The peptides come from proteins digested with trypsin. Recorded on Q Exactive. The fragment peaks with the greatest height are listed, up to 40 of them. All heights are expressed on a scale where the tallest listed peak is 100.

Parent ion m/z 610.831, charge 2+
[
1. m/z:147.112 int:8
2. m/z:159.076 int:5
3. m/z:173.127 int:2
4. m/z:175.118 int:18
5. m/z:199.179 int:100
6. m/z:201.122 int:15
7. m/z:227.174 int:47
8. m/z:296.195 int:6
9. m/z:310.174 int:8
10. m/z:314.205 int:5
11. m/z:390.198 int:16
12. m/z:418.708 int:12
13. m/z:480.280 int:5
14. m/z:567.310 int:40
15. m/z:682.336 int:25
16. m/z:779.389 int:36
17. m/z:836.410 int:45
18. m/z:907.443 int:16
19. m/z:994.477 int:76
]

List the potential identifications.
LLSAGPN[Deamidated]SGLYK
Estimated confidence: 99%

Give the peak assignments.
  147.112 y1
  159.076 int SA
  173.127 int LS-CO
  199.179 a2
  201.122 int LS
  227.174 b2
  296.195 b3-H2O
  310.174 y2
  314.205 b3
  390.198 y7++
  418.708 y8++
  480.280 y4
  567.310 y5
  682.336 y6
  779.389 y7
  836.410 y8
  907.443 y9
  994.477 y10

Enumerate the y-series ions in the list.
y1, y2, y4, y5, y6, y7, y8, y9 and y10.

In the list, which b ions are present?
b2 and b3.

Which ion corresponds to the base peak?
The peak at m/z 199.179 is a2: the first 2 residues (LL), charge 1+, minus CO.

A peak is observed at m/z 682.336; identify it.
m/z 682.336 is due to y6, that is, the last 6 residues (NSGLYK), charge 1+.